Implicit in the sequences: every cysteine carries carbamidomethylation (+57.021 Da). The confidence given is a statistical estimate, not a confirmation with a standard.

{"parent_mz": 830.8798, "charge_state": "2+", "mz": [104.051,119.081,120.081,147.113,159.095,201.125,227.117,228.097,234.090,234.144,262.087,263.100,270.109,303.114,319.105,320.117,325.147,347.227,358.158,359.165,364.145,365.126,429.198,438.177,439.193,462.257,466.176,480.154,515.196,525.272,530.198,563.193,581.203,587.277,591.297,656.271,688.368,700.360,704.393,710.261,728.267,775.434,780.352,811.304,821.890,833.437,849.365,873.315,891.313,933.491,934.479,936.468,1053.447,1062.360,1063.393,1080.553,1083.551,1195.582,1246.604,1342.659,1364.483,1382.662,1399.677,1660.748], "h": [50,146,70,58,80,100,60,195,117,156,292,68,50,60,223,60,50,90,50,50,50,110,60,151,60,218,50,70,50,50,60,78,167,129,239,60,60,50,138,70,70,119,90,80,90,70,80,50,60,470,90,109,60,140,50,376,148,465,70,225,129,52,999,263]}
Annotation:
147.113	y1 +K
234.144	y2 +S
347.227	y3 +I
462.257	y4 +D
591.297	y5 +E
704.393	y6 +L
775.434	y7 +A
933.491	y9 +TG
1080.553	y10 +F
1195.582	y11 +D
1342.659	y12 +F
1399.677	y13 +G
780.352	y14²⁺ +C
262.087	b2 +TC
319.105	b3 +G
466.176	b4 +F
581.203	b5 +D
728.267	b6 +F
1382.662	y13-NH3
563.193	b5-H2O
710.261	b6-H2O
811.304	b7-H2O
234.090	a2
821.890	precursor-H2O²⁺
1660.748	precursor
201.125	internal IS
263.100	internal FD
358.158	internal LED
365.126	internal CGF
429.198	internal ALED
480.154	internal CGFD
120.081	immonium F
Rank 1: TCGFDFTGALEDISK [firm]
PTMs: only the fixed ones
Theoretical neutral mass: 1659.7450 Da
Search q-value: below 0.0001
Stretches of unproven order: T7-G8

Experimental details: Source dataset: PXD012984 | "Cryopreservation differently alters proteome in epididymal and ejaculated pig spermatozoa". organism=Sus scrofa domesticus. Sample details: material: spermatozoa. Enzymatic digestion was performed using trypsin. What were the spectra measured on? TripleTOF 5600.